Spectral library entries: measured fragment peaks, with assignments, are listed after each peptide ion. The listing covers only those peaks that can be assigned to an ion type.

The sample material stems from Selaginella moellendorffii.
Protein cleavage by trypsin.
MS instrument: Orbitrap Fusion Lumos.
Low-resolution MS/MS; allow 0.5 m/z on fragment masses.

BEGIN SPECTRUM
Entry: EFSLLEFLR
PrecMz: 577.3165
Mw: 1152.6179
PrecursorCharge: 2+
MZ  RA  assignment
288.3  94  y2
346.2  39  b3-H2O
435.4  465  y3
436.4  88  y3 M+1
449.3  33  a4
459.4  757  b4-H2O
460.3  133  b4-H2O M+1
546.5  38  y4-H2O
564.4  999  y4
565.5  262  y4 M+1
568.6  469  p-H2O^2+
590.5  31  b5
677.6  684  y5
678.5  207  y5 M+1
701.5  386  b6-H2O
702.4  90  b6-H2O M+1
719.6  67  b6
790.6  135  y6
791.7  64  y6 M+1
877.8  269  y7
878.7  99  y7 M+1
END SPECTRUM
P(correct): 99%